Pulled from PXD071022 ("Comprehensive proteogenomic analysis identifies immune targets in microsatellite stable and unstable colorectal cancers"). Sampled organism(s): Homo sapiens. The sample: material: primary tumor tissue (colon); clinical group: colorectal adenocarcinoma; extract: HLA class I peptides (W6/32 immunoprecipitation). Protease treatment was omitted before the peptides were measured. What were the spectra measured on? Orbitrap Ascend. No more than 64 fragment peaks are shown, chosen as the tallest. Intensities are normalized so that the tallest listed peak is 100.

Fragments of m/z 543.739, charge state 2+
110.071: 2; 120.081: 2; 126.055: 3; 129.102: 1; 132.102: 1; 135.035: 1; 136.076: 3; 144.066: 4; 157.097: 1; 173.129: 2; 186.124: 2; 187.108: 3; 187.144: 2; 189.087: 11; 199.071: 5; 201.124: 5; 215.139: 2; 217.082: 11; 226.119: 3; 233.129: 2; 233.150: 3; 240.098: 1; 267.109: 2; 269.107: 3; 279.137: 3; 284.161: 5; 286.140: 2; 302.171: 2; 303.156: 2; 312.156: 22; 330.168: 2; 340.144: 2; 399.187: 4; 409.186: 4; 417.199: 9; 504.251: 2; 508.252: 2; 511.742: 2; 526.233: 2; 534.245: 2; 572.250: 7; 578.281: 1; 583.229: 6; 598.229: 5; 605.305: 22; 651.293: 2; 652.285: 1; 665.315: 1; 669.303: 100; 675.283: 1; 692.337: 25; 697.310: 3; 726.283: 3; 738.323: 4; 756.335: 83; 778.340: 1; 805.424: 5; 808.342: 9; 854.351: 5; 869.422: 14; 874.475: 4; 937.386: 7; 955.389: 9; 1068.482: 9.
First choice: MHAQDPQM[+15.9949]L
ID confidence: 90%
Modifications: oxidation on M8
Theoretical neutral mass: 1085.4634 Da
Intensity explained: 7%
Cleavages seen: 5 of 8
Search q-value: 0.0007
Protein: LIM domain-binding protein 1 (LDB1, Q86U70)
Residues: 215-223
Organism: Homo sapiens
Precursor neutral mass: 1085.463 Da
Stretches of unproven order: M1-H2, Q4-D5, P6-Q7
Ions assigned: b7 808.34, b5 583.23, b2 269.11, y2 279.14, parent-CH4SO^2 511.74, imm(H) 110.07, y2-CH4SO 215.14, y4 504.25, b3 340.14, y1 132.10